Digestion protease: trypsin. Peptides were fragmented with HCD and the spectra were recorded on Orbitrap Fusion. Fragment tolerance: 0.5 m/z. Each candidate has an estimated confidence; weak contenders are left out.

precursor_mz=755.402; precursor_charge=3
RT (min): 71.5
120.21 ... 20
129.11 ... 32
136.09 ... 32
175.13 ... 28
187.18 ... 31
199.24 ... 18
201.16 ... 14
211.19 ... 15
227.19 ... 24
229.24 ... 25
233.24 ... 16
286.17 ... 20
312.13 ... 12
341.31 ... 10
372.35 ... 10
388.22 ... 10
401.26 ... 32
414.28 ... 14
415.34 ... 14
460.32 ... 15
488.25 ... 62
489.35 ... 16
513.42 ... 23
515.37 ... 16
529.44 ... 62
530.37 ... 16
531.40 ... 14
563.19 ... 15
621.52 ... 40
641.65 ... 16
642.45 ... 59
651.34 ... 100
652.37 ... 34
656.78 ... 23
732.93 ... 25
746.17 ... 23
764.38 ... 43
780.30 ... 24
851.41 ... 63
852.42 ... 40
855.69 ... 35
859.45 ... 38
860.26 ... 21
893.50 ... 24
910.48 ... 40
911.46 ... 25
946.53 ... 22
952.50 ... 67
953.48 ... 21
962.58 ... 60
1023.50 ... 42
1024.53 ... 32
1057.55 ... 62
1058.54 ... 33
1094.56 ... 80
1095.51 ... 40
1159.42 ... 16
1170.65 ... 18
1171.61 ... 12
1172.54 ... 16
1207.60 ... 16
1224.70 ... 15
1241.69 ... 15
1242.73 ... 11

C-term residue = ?
Arginine, symbol R.

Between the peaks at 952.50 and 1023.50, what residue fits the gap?
Gap 71.00: alanine (A), residue mass 71.04.

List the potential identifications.
KVSVVEPGNFIAATSLYSPER 99%

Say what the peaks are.
175.13: y1 +R | 401.26: y3 +PE | 201.16: y3^2 | 488.25: y4 +S | 651.34: y5 +Y | 764.38: y6 +L | 851.41: y7 +S | 952.50: y8 +T | 1023.50: y9 +A | 1094.56: y10 +A | 1207.60: y11 +I | 414.28: b4 | 513.42: b5 +V | 642.45: b6 +E | 910.48: b9 +PGN | 1057.55: b10 +F | 529.44: b10^2 | 1170.65: b11 +I | 1241.69: b12 +A | 621.52: b12^2 | 656.78: b13^2 +A | 286.17: y2-H2O | 211.19: b2-NH3 | 893.50: b9-NH3 | 1224.70: b12-NH3 | 120.21: imm F | 136.09: imm Y | 489.35: y4 isotope | 652.37: y5 isotope | 852.42: y7 isotope | 911.46: b9 isotope | 953.48: y8 isotope | 1024.53: y9 isotope | 1058.54: b10 isotope | 1095.51: y10 isotope | 1171.61: b11 isotope | 1242.73: b12 isotope

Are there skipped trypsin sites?
1 altogether: after K1.

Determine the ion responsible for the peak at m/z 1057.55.
Peak at m/z 1057.55, assigned b10: the first 10 residues (KVSVVEPGNF), charge 1+.